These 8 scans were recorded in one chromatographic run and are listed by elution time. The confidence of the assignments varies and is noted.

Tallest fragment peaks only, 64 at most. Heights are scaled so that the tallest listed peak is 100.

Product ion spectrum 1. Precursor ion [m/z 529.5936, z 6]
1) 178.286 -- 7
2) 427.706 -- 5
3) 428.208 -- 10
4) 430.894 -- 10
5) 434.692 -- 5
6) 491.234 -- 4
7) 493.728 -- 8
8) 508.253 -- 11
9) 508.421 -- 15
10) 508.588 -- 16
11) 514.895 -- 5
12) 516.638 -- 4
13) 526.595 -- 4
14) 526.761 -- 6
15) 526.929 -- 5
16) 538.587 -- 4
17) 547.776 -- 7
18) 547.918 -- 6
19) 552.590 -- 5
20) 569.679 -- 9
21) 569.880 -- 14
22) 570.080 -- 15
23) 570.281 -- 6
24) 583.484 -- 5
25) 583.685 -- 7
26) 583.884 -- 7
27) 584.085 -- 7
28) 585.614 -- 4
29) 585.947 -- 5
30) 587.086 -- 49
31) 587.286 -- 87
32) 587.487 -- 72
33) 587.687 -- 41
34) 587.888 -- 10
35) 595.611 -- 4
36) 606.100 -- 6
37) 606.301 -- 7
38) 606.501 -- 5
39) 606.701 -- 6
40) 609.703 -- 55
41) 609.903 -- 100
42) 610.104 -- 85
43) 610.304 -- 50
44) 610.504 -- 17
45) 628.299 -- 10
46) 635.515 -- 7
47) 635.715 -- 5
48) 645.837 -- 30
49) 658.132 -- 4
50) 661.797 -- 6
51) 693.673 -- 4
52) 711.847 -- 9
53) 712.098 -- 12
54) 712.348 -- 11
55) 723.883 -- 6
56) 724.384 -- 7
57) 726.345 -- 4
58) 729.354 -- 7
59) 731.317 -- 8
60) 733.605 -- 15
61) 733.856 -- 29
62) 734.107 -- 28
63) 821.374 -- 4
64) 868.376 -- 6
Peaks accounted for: y6 = 731.317, y7 +H = 868.376, y7^2+ = 434.692, y8^2+ +L = 491.234, y9^2+ +I = 547.776, y11^2+ +PV = 645.837, y11^3+ = 430.894, y13^2+ +GV = 723.883, y27^6+ = 508.253, b18^3+ = 628.299, b20^3+ +PV = 693.673, precursor-H2O^6+ = 526.595, precursor-NH3^6+ = 526.761, y27^6+ isotope = 508.421, y27^6+ 2nd isotope = 508.588, precursor-NH3^6+ isotope = 526.929, y13^2+ isotope = 724.384
Shortlist:
- GAISGAHHVHQMAEHYGVPVILHTDHC[Carbamidomethyl]AK, weak
Precursor neutral mass: 3171.518 Da

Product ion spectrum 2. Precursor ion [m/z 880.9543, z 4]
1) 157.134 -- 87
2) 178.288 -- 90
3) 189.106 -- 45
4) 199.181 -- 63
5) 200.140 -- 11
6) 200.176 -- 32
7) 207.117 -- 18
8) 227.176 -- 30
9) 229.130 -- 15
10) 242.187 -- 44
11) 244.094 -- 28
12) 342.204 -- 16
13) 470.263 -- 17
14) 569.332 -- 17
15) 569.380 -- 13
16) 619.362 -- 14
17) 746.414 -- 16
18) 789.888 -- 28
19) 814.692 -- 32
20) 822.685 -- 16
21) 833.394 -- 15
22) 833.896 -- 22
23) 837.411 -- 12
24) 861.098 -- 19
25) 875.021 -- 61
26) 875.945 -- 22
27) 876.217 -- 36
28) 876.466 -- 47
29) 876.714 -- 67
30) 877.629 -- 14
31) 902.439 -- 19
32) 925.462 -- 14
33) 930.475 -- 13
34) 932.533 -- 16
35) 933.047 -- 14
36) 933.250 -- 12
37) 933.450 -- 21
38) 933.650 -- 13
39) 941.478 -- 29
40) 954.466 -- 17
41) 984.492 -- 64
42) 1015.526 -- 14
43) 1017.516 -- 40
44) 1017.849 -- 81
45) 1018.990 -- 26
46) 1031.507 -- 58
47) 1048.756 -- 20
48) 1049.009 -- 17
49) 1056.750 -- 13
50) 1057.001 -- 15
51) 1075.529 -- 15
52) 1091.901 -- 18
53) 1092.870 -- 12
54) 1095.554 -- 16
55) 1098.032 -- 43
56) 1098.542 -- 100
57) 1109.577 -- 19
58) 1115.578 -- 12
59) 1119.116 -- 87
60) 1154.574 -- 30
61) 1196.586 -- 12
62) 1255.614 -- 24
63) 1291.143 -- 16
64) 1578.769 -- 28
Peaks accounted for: y13 = 1578.769, y13^2+ = 789.888, y16^2+ +ASI = 925.462, y18^2+ +PD = 1031.507, y19^2+ +K = 1095.554, y22^2+ +YEV = 1291.143, y22^3+ = 861.098, y25^3+ +GAL = 941.478, y26^3+ +E = 984.492, y27^3+ +V = 1017.516, y29^3+ +DQ = 1098.542, b2 +LI = 227.176, b3 +D = 342.204, b4 +Q = 470.263, b5 +V = 569.332, a2 = 199.181, y27^3+ isotope = 1017.849
Shortlist:
- LIDQVEGALYEVKPDASIPDDDTELLRDYVK isolated at M+1, strong
Elemental formula: C156H247N37O55 | Cleavages seen: 10 of 30 | Precursor neutral mass: 3519.788 Da (M+1 peak)

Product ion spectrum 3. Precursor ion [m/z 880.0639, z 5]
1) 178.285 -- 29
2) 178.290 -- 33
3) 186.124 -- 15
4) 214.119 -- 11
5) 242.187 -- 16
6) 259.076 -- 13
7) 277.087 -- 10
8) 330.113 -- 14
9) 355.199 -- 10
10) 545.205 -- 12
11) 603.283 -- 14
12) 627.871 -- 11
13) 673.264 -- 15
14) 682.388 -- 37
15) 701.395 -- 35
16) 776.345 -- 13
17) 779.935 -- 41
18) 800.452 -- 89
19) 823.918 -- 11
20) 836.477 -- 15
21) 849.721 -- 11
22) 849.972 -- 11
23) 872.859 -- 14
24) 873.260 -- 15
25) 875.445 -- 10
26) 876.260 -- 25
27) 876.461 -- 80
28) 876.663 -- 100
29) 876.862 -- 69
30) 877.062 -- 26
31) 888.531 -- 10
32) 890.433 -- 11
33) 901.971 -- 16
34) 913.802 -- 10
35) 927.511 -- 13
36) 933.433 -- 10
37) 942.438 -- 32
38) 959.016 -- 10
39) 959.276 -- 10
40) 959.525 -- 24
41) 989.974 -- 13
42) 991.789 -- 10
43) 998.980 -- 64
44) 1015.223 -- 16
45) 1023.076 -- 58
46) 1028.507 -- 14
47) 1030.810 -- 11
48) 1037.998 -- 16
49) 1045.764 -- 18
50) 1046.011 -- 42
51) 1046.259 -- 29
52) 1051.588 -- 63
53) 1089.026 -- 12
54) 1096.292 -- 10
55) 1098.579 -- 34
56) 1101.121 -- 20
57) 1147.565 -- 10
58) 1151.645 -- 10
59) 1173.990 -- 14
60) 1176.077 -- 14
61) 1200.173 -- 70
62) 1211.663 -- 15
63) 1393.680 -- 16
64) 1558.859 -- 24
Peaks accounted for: y9 = 1098.579, y10 +I = 1211.663, y13 +PHI = 1558.859, y13^2+ = 779.935, y14^2+ +L = 836.477, y17^2+ +PYL = 1023.076, y17^3+ = 682.388, y18^2+ +G = 1051.588, y18^3+ = 701.395, y19^2+ +V = 1101.121, y20^2+ +T = 1151.645, y21^2+ +P = 1200.173, y21^3+ = 800.452, y30^3+ = 1096.292, b2 +EM[Oxidation] = 277.087, b18^2+ = 942.438, b19^2+ +I = 998.980, b22^2+ +PTV = 1147.565, b23^2+ +G = 1176.077, b2-H2O = 259.076, b3-H2O = 330.113, b5-H2O = 545.205, b6-H2O = 673.264, b18-H2O^2+ = 933.433, b19-H2O^2+ = 989.974, b21-H2O^2+ = 1089.026, precursor-H2O^5+ = 876.260, precursor-NH3^5+ = 876.461, int. SGPL = 355.199, precursor-NH3^5+ isotope = 876.663, precursor-NH3^5+ 2nd isotope = 876.862, precursor-NH3^5+ 3rd isotope = 877.062
Shortlist:
- EM[Oxidation]ASQQGETMSGPLHIGLIPTVGPYLLPHIIPMLHQTFPK isolated at M+1, strong
Elemental formula: C200H316N50O55S3 | Cleavages seen: 12 of 39 | Precursor neutral mass: 4395.283 Da (M+1 peak)

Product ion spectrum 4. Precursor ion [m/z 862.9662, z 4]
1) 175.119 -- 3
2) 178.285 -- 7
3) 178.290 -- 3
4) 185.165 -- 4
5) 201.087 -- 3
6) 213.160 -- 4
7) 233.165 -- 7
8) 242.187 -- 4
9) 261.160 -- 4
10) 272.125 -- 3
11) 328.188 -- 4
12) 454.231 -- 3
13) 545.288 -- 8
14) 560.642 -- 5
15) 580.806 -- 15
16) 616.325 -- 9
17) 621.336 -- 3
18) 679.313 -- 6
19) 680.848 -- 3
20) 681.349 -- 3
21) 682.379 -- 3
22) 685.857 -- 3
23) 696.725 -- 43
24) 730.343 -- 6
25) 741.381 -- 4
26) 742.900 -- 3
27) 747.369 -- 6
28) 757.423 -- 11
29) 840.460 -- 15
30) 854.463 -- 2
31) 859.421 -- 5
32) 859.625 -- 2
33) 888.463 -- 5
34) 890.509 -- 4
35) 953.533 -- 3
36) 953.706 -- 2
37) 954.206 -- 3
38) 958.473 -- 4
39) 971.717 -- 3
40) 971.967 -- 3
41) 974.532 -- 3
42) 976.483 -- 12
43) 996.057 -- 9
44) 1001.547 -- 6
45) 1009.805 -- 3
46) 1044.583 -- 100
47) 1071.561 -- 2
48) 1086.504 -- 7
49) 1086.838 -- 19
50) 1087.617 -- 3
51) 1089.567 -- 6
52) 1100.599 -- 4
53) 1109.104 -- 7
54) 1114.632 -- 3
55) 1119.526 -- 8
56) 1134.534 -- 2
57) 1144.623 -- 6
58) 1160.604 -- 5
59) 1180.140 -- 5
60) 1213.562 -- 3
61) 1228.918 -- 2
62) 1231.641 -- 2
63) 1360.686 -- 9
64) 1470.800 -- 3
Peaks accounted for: y1 +R = 175.119, y6 = 757.423, y7 +M = 888.463, y8 +I = 1001.547, y9 +I = 1114.632, y12 +NEL = 1470.800, y15^2+ +PLV = 890.509, y17^2+ +PN = 996.057, y18^2+ +P = 1044.583, y18^3+ = 696.725, y19^2+ +E = 1109.104, y20^2+ +A = 1144.623, y21^2+ +A = 1180.140, b2 +FI = 261.160, b6 = 679.313, b9 +PSI = 976.483, b10 +I = 1089.567, b11 +A = 1160.604, b12 +A = 1231.641, b13 +E = 1360.686, y19-NH3^2+ = 1100.599, b9-H2O = 958.473, b10-H2O = 1071.561, a2 = 233.165, int. LV-CO = 185.165, int. AE = 201.087, int. LV = 213.160, int. AAE = 272.125
Shortlist:
- FIGMTEPSIIAAEPPNPLVNELIIMPDIEKR isolated at M+1, very strong
Elemental formula: C156H255N37O46S2 | Cleavages seen: 15 of 30 | Precursor neutral mass: 3447.836 Da (M+1 peak)

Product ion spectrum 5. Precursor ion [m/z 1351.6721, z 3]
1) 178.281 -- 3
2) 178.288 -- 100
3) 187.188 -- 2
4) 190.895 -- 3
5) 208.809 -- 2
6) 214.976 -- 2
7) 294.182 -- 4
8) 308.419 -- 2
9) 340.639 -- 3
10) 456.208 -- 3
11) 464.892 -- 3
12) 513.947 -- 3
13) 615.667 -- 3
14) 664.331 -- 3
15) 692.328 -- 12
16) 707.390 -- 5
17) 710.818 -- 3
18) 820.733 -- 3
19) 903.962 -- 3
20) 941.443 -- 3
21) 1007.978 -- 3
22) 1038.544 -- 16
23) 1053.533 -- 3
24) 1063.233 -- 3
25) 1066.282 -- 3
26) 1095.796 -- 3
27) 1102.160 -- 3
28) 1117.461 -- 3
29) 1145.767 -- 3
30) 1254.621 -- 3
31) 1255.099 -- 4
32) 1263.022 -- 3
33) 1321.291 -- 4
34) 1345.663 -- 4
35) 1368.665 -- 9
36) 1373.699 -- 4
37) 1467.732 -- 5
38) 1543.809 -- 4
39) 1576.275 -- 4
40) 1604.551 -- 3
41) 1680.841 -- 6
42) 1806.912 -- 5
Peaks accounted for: y2 +FK = 294.182, y6 = 707.390, y9 +PYA = 1038.544, y11 +SE = 1254.621, y12 +N = 1368.665, y13 +V = 1467.732, y16 +PEL = 1806.912, y16^2+ = 903.962, y23^2+ = 1255.099, y32^2+ = 1680.841, b7 = 692.328, b14 = 1373.699, b16 +AV = 1543.809, a7 = 664.331, precursor-NH3^3+ = 1345.663
Shortlist:
- AASDIYAPVSGEIVAVNDALSDSPELVNSEPYAGGWIFK isolated at M+1, strong
Elemental formula: C183H275N43O61 | Cleavages seen: 10 of 38 | Precursor neutral mass: 4051.994 Da (M+1 peak)

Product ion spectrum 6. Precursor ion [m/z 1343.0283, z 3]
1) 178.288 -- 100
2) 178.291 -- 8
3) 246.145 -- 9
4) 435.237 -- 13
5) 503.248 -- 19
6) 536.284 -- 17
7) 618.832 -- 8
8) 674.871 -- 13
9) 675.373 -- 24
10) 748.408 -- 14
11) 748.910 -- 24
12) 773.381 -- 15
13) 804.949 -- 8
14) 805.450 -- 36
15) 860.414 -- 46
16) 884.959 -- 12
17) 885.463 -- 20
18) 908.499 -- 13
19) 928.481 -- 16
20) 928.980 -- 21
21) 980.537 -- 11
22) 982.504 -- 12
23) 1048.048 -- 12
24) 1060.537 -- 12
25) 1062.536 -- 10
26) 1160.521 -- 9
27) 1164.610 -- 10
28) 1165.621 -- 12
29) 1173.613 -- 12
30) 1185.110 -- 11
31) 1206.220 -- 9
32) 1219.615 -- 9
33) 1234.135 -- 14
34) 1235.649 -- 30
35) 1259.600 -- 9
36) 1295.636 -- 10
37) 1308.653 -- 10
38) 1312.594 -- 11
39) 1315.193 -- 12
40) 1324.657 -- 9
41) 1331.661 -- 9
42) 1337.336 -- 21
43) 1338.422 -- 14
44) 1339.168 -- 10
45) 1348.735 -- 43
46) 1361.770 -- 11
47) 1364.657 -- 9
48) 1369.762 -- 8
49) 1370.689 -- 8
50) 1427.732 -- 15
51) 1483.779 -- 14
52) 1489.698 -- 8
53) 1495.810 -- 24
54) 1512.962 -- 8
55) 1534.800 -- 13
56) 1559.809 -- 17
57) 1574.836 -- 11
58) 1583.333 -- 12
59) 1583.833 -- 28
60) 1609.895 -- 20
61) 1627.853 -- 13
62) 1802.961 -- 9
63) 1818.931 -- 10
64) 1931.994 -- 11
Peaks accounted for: y2 +LN = 246.145, y4 +QE = 503.248, y8 = 773.381, y9 +S = 860.414, y11 +TV = 1060.537, y12 +L = 1173.613, b8 = 908.499, b11 +ANA = 1164.610, b12 +A = 1235.649, b13 +L = 1348.735, b13^2+ = 674.871, b14 +F = 1495.810, b14^2+ = 748.408, b15^2+ +L = 804.949, b16^2+ +C[Carbamidomethyl] = 884.959, b17^2+ +S = 928.481, b20^2+ +PAA = 1048.048, b23^2+ +SWV = 1234.135, b30^2+ = 1583.333, b30-NH3^2+ = 1574.836, b13^2+ isotope = 675.373, b14^2+ isotope = 748.910, b15^2+ isotope = 805.450, b16^2+ isotope = 885.463, b17^2+ isotope = 928.980, b11 isotope = 1165.621, b30^2+ isotope = 1583.833
Shortlist:
- RLGQPQDIANAALFLC[Carbamidomethyl]SPAASWVSGQILTVSGGGVQELN isolated at M+2, weak
- RLGQPQDIANAALFLC[Carbamidomethyl]SPAASWVSGQ[Deamidated]ILTVSGGGVQELN isolated at M+1, very weak
The extra dalton could be deamidation or an isotope peak.
Precursor neutral mass: 4026.063 Da (M+2 peak)

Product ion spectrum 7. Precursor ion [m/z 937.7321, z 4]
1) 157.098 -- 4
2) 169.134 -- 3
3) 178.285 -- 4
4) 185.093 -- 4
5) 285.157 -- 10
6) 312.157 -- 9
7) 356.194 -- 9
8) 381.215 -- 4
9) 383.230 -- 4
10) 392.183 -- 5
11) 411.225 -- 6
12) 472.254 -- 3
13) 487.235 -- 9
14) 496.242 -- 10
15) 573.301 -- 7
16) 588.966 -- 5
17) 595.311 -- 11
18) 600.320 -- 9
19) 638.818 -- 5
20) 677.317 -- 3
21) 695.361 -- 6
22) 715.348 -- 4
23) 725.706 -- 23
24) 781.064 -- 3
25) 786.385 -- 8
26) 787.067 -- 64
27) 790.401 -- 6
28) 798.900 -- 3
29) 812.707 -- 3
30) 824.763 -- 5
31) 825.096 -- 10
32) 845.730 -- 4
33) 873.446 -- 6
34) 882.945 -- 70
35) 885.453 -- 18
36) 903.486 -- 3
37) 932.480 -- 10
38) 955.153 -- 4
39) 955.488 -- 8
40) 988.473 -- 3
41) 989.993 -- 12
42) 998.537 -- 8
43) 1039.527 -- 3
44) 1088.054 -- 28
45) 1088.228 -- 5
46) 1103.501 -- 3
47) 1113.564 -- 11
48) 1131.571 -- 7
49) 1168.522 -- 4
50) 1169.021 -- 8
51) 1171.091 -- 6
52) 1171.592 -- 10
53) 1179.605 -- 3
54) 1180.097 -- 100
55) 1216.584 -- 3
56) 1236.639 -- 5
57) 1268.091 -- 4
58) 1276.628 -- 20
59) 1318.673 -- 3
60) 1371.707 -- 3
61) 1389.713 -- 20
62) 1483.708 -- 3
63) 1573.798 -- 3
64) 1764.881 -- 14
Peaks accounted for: y4 = 472.254, y5 +T = 573.301, y8 +GKD = 873.446, y9 +D = 988.473, y10 +D = 1103.501, y11 +L = 1216.584, y14 +N[Ammonia-loss]GI = 1483.708, y15^2+ +I = 798.900, y17 +PA = 1764.881, y17^2+ = 882.945, y17^3+ = 588.966, y18^2+ +V = 932.480, y19^2+ +D = 989.993, y20^2+ +V = 1039.527, y21^2+ +P = 1088.054, y21^3+ = 725.706, y22^2+ +S = 1131.571, y23^2+ +P = 1180.097, y23^3+ = 787.067, y24^2+ +L = 1236.639, y24^3+ = 824.763, y27^3+ +IDY = 955.153, b2 +GV = 157.098, b3 +Q = 285.157, b4 +A = 356.194, b5 +M = 487.235, b6 +L = 600.320, b7 +D = 715.348, b8 +A = 786.385, b9 +V = 885.453, b10 +I = 998.537, b11 +D = 1113.564, b12 +Y = 1276.628, b13 +L = 1389.713, b15 +PS = 1573.798, y23-H2O^2+ = 1171.091, y23-NH3^2+ = 1171.592, b13-H2O = 1371.707, int. PS = 185.093, int. PVD = 312.157, int. PSPV = 381.215, int. IDY = 392.183, int. PVDV = 411.225, int. PSPVD = 496.242, int. PSPVDV = 595.311, y24^3+ isotope = 825.096, y27^3+ isotope = 955.488
Shortlist:
- GVQAMLDAVIDYLPSPVDVPAIN[Ammonia-loss]GILDDGKDTPAER, moderate
Precursor neutral mass: 3746.899 Da

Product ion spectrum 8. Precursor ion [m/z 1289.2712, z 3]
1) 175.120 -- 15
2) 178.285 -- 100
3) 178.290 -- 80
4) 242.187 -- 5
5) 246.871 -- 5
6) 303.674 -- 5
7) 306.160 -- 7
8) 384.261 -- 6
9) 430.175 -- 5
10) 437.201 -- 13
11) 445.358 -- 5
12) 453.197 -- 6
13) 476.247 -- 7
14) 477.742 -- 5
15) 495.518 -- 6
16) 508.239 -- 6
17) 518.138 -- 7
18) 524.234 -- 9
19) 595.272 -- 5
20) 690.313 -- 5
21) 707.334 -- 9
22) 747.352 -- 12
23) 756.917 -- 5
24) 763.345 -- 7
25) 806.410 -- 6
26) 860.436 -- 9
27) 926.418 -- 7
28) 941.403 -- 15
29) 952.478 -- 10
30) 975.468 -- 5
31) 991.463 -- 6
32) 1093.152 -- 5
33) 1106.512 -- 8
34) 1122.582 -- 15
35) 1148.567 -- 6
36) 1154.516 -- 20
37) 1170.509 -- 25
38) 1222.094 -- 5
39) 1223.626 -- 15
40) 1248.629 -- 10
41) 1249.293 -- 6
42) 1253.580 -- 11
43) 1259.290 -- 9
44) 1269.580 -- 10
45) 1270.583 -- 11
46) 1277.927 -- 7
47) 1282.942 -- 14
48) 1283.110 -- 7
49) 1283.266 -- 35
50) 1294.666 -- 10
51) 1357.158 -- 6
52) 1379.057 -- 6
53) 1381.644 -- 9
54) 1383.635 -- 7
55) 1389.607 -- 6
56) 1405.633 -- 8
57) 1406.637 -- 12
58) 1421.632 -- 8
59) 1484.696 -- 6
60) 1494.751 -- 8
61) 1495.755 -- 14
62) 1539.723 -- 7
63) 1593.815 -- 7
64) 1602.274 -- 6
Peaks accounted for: y1 +R = 175.120, y2 +M = 306.160, y3 +M = 437.201, y4 +A = 508.239, y6 +QA = 707.334, y8 +SM[Oxidation] = 941.403, y10 +TQ = 1170.509, y11 +V = 1269.580, b7 = 747.352, b8 +L = 860.436, b9 +D = 975.468, b13 = 1405.633, y6-NH3 = 690.313, y10-CH4SO = 1106.512, precursor-H2O^3+ = 1282.942, precursor-NH3^3+ = 1283.266, y11 isotope = 1270.583, b13 isotope = 1406.637
Shortlist:
- SGMNPFLLDSEDVFIDLLTDSGTGAVTQSM[Oxidation]QAAMMR isolated at M+1, moderate
- SGMNPFLLDSEDVFIDLLTDSGTGAVTQSMQAAM[Oxidation]MR isolated at M+1, very weak
The site of the modification is ambiguous.
Precursor neutral mass: 3864.792 Da (M+1 peak)

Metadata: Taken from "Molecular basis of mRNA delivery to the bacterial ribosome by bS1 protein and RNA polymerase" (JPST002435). The sample comes from Escherichia coli. Recorded for this sample: fraction: peptide SEC fraction 5. Digestion: trypsin. Run on Orbitrap Fusion Lumos, fragmented with HCD.